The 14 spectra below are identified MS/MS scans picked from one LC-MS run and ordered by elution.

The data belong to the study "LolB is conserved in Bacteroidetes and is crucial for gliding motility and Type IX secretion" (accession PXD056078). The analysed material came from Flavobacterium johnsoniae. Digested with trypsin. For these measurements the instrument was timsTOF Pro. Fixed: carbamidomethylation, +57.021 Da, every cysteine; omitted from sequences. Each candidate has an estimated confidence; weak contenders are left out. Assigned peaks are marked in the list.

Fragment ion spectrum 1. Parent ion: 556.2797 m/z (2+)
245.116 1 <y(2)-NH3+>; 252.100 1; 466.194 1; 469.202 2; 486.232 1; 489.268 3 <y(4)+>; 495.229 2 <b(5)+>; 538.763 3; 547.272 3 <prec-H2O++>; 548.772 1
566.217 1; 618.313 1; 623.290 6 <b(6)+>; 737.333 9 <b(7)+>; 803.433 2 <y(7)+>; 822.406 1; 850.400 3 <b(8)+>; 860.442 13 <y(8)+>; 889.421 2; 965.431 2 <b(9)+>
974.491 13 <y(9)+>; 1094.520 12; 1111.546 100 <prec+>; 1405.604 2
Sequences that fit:
1. HNGSVQNIDK [high, 99%]
Modified residues: none
Formula: C45H74N16O17
Theoretical neutral mass: 1110.5418 Da
Matched intensity: 84%
Protein match: Ribonucleoside-diphosphate reductase (SAMN05444388_11141, A0A1M5T9S9)
Protein's organism: Flavobacterium johnsoniae
Observed mass: 1110.545 Da

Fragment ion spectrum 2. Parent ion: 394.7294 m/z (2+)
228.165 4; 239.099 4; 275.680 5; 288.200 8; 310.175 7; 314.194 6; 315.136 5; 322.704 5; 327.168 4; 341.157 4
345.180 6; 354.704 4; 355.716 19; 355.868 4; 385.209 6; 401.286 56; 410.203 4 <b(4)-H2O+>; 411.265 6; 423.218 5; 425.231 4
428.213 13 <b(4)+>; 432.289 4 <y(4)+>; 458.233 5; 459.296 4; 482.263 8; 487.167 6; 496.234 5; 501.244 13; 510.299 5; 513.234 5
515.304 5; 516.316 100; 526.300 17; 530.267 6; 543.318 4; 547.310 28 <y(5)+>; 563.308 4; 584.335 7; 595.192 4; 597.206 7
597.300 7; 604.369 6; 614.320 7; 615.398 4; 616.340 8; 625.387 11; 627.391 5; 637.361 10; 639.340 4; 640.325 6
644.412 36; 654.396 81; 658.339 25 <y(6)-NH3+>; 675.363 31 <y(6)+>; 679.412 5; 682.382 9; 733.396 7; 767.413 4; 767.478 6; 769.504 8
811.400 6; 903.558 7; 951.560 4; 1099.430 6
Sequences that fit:
1. LQDALTK [fairly high, 90%]
Modified residues: none
Formula: C34H61N9O12
Theoretical neutral mass: 787.4440 Da
Matched intensity: 15%
Observed mass: 787.444 Da

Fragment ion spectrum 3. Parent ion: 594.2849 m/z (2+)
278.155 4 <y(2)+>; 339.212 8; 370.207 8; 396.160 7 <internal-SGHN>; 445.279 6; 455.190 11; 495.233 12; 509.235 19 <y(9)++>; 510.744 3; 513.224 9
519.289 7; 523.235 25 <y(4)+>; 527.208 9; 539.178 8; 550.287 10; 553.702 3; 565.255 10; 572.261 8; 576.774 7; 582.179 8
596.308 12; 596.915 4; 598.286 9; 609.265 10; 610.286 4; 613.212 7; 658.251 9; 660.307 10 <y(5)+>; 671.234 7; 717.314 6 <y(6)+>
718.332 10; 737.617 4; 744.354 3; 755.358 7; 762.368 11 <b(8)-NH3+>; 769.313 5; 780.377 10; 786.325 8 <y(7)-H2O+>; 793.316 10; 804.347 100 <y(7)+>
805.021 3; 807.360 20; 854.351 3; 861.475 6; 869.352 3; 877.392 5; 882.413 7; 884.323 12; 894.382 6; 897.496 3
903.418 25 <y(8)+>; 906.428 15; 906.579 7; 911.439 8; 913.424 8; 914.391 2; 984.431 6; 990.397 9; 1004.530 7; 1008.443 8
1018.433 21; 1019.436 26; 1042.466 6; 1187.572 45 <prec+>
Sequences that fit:
1. GINVSGHNMMK [high, 99%]
Modified residues: none
Formula: C48H82N16O15S2
Theoretical neutral mass: 1186.5587 Da
Matched intensity: 38%
Observed mass: 1186.555 Da

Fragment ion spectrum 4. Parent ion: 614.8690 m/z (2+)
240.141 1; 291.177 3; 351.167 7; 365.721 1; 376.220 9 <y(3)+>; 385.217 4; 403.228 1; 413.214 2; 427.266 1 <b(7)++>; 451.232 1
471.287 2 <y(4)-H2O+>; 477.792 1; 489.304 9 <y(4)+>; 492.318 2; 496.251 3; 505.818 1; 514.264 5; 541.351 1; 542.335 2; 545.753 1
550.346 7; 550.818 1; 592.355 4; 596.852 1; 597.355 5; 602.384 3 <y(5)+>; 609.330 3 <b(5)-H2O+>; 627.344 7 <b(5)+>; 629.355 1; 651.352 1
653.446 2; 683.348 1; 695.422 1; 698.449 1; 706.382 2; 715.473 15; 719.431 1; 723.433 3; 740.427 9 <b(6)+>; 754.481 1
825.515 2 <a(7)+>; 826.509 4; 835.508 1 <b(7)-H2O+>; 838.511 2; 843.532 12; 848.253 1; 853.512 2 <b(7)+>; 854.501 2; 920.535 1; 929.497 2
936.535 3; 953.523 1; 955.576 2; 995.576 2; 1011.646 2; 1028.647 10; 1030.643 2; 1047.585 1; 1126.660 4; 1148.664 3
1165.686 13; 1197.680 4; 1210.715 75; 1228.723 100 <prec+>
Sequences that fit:
1. VHRSFIIQTK [fairly high, 90%]
Modified residues: none
Formula: C56H93N17O14
Theoretical neutral mass: 1227.7088 Da
Matched intensity: 39%
Protein match: Two component transcriptional regulator, LytTR family (SAMN05444388_101156, A0A1M5FXJ0)
Protein's organism: Flavobacterium johnsoniae
Observed mass: 1227.723 Da

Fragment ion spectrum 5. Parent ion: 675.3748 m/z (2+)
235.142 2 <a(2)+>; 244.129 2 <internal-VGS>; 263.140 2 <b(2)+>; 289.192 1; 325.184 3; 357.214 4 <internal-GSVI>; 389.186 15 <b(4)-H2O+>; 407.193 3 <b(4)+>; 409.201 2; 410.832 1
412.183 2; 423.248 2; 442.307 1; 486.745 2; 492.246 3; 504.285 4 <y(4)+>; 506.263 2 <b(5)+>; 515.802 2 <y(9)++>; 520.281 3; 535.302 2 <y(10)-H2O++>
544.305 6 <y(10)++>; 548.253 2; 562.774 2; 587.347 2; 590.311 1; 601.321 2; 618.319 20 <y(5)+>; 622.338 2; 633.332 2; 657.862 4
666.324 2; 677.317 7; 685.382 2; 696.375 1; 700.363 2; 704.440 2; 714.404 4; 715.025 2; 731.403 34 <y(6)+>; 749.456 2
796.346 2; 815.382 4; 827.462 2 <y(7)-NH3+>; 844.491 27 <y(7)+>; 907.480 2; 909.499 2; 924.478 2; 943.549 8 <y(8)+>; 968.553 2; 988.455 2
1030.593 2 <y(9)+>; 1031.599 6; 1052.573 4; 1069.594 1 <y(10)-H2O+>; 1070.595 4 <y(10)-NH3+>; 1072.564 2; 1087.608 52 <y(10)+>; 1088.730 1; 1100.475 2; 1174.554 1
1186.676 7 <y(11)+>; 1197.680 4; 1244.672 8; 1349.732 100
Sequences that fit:
1. YVGSVILNDNKK [high, 99%]
Modified residues: none
Formula: C60H100N16O19
Theoretical neutral mass: 1348.7351 Da
Matched intensity: 50%
Protein match: Outer membrane receptor for ferrienterochelin and colicins (SAMN05444388_103236, A0A1M5KW87)
Protein's organism: Flavobacterium johnsoniae
Observed mass: 1348.735 Da

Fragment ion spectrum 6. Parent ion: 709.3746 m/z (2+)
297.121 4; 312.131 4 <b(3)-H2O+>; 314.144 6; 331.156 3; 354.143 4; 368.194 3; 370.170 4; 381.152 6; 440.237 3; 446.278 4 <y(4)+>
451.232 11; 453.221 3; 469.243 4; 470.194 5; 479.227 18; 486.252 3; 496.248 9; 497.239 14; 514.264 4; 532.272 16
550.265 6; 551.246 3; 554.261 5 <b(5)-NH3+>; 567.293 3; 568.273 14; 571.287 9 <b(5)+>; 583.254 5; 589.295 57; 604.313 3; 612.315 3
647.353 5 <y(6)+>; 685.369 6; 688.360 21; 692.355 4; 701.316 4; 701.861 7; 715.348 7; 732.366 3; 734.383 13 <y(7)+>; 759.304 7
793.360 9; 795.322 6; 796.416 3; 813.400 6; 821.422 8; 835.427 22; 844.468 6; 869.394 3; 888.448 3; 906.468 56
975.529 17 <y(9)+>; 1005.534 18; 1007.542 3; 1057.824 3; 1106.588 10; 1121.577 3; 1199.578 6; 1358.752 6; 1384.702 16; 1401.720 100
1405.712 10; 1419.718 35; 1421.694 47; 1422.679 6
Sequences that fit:
1. NSQLQISNSSAIR [fairly high, 90%]
Modified residues: none
Formula: C57H100N20O22
Theoretical neutral mass: 1416.7321 Da
Matched intensity: 8%
Protein match: 2-succinyl-5-enolpyruvyl-6-hydroxy-3-cyclohexene-1-carboxylate synthase (menD, A5FG67)
Protein's organism: Flavobacterium johnsoniae
Observed mass: 1416.735 Da

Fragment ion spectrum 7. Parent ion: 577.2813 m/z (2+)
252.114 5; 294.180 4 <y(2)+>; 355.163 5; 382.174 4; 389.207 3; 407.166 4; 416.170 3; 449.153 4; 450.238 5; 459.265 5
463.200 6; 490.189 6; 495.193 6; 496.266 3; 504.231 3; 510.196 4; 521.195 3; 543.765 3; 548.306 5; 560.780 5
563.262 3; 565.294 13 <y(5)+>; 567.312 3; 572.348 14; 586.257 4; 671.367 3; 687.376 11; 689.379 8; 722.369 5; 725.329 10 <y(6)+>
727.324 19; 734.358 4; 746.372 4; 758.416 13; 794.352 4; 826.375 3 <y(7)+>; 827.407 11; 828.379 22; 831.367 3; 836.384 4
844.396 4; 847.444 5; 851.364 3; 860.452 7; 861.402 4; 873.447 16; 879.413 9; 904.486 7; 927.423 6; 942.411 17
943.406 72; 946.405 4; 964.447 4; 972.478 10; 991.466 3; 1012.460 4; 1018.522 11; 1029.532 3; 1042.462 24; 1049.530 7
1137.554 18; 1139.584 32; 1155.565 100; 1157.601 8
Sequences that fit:
1. LVDTCAAEFK [fairly high, 90%]
Modified residues: only the fixed ones
Formula: C50H80N12O17S
Theoretical neutral mass: 1152.5485 Da
Matched intensity: 5%
Observed mass: 1152.548 Da

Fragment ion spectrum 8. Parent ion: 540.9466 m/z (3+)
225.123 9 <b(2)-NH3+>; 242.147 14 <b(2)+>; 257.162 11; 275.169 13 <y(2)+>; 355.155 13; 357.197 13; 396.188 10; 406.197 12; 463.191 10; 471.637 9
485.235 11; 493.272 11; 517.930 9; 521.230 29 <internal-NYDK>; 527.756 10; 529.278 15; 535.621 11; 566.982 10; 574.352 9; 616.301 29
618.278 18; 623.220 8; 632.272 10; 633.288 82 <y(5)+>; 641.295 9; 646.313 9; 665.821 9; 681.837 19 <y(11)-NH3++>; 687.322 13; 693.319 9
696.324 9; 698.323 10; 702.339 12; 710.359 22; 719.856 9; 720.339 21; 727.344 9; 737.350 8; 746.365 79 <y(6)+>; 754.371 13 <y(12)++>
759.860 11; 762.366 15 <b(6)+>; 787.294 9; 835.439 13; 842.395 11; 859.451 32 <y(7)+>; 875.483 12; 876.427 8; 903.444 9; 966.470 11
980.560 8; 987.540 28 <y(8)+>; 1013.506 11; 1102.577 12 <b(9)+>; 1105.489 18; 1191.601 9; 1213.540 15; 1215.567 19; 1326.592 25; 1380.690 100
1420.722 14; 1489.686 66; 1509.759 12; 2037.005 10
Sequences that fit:
1. LQNYDKLLNEDQK [high, 99%]
Modified residues: none
Formula: C70H113N19O25
Theoretical neutral mass: 1619.8155 Da
Matched intensity: 31%
Protein match: Energy-dependent translational throttle protein EttA (ettA, A0A1M5SNN9)
Protein's organism: Flavobacterium johnsoniae
Observed mass: 1619.818 Da

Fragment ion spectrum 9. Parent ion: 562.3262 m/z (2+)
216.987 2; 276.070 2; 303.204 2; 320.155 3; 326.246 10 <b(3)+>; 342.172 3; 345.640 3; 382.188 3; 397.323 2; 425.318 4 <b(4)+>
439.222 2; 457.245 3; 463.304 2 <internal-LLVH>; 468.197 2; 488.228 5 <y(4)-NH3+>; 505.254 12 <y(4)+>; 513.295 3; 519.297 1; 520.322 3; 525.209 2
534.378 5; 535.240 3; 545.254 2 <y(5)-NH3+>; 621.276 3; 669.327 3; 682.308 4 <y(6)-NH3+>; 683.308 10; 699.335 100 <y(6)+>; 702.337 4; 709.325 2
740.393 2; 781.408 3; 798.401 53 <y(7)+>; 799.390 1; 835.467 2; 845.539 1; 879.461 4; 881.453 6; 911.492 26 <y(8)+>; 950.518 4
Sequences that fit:
1. VLLVHGWSGR [fairly high, 90%]
Modified residues: none
Formula: C52H82N16O12
Theoretical neutral mass: 1122.6298 Da
Matched intensity: 71%
Protein match: Lysophospholipase, alpha-beta hydrolase superfamily (SAMN05444388_115113, A0A1M5V390)
Protein's organism: Flavobacterium johnsoniae
Observed mass: 1122.638 Da

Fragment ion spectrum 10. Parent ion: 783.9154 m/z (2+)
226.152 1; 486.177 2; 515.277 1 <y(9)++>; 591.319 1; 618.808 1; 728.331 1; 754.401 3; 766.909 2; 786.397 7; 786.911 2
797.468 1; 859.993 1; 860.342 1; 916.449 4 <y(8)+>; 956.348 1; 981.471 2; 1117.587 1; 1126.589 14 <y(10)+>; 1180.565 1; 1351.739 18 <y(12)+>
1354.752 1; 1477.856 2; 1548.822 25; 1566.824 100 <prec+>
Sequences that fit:
1. NTPKPLSAFTTAYR [fairly high, 90%]
Modified residues: none
Formula: C71H111N19O21
Theoretical neutral mass: 1565.8202 Da
Matched intensity: 71%
Protein match: TonB-linked outer membrane protein, SusC/RagA family (SAMN05444388_10450, A0A1M5M556)
Protein's organism: Flavobacterium johnsoniae
Observed mass: 1565.816 Da

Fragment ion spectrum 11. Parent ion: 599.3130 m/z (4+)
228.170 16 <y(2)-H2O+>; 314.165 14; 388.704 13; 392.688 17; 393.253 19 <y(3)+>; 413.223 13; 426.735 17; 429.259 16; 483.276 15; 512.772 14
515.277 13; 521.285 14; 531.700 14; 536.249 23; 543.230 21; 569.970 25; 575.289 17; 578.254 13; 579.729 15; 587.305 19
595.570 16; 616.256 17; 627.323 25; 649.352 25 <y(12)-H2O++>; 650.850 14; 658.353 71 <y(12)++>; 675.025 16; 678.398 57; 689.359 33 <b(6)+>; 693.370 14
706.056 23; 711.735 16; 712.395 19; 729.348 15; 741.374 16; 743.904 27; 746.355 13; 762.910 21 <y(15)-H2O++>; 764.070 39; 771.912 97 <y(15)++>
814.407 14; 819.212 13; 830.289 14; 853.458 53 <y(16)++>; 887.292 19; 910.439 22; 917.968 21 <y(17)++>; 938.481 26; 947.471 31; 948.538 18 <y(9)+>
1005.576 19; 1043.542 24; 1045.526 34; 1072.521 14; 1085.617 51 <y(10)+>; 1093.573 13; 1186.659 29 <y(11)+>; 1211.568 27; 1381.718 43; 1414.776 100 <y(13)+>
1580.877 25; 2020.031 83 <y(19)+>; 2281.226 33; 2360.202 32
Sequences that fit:
1. NFIKGEYGAVETHGGSLLQFVK [fairly high, 90%]
Modified residues: none
Formula: C110H168N28O32
Theoretical neutral mass: 2393.2379 Da
Matched intensity: 38%
Observed mass: 2393.223 Da

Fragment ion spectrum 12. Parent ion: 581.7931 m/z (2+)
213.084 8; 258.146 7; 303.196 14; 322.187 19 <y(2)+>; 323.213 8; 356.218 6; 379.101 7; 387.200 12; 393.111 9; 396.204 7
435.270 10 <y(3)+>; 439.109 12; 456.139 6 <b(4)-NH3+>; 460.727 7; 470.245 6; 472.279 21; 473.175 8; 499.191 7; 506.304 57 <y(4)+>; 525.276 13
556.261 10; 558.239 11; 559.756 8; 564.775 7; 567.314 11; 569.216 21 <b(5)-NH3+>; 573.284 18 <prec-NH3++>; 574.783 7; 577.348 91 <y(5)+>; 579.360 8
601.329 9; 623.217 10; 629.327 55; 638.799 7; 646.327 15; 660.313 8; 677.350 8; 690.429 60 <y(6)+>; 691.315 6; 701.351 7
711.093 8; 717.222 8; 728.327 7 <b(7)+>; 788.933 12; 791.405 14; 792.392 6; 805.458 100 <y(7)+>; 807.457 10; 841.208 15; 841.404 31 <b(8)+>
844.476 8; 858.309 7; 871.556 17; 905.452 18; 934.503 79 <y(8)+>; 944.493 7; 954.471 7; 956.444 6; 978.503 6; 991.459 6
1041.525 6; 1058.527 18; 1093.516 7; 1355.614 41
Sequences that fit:
1. NNEDLAALFR [high, 99%]
Modified residues: none
Formula: C50H79N15O17
Theoretical neutral mass: 1161.5778 Da
Matched intensity: 47%
Observed mass: 1161.572 Da

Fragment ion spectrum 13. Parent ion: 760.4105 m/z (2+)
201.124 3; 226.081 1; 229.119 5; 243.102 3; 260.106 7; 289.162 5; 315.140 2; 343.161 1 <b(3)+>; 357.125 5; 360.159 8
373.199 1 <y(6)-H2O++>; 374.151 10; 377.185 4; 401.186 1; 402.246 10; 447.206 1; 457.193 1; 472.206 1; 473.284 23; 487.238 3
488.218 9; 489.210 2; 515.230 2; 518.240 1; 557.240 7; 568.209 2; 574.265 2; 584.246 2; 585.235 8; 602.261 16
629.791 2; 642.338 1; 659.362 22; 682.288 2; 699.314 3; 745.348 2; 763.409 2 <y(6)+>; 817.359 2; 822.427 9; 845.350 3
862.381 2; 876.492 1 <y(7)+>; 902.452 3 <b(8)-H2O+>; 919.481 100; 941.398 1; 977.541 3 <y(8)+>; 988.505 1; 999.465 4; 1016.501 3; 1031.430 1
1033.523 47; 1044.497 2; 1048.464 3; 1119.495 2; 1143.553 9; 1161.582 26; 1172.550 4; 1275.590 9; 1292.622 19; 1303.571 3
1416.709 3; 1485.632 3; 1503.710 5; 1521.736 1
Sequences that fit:
1. NIDTVTLYLNPTR [fairly high, 90%]
Modified residues: none
Formula: C67H110N18O22
Theoretical neutral mass: 1518.8042 Da
Matched intensity: 3%
Protein match: CoA-binding domain-containing protein (SAMN05444388_103353, A0A1M5L646)
Protein's organism: Flavobacterium johnsoniae
Observed mass: 1518.806 Da
Likely also present: DIMQNPYWAINR (2+, m/z 760.87): 229.119: b(2)+, 289.162: y(2)+, 360.159: b(3)+, 402.246: y(3)+, 473.284: y(4)+, 488.218: b(4)+, 602.261: b(5)+, 659.362: y(5)+, 699.314: b(6)+, 822.427: y(6)+, 862.381: b(7)+, 919.481: y(7)+, 1033.523: y(8)+, 1119.495: b(9)+, 1161.582: y(9)+, 1292.622: y(10)+

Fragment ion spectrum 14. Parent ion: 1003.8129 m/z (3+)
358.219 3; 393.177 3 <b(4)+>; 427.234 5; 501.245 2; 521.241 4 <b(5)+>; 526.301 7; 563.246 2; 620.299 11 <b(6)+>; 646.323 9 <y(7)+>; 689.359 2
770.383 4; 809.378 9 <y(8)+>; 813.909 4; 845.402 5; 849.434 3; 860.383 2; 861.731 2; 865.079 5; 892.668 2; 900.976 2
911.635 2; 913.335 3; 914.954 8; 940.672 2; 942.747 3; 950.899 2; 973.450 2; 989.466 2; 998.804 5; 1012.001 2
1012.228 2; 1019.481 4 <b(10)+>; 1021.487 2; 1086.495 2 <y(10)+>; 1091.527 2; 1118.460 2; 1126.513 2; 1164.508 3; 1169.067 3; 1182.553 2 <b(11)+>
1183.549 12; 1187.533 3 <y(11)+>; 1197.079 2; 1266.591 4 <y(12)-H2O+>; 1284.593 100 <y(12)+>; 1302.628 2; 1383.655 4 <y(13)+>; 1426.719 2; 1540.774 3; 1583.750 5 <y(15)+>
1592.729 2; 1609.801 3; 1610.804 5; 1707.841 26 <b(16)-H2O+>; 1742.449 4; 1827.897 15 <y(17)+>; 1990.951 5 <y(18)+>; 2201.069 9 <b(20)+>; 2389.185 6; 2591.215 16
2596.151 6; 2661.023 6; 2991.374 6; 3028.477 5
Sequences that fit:
1. GTYAQVGNDIYPFISVPTNYYPNGSGSK [fairly high, 90%]
Modified residues: none
Formula: C137H197N33O44
Theoretical neutral mass: 3008.4192 Da
Matched intensity: 55%
Protein match: TonB-linked outer membrane protein, SusC/RagA family (SAMN05444388_10228, A0A1M5IBV6)
Protein's organism: Flavobacterium johnsoniae
Observed mass: 3008.417 Da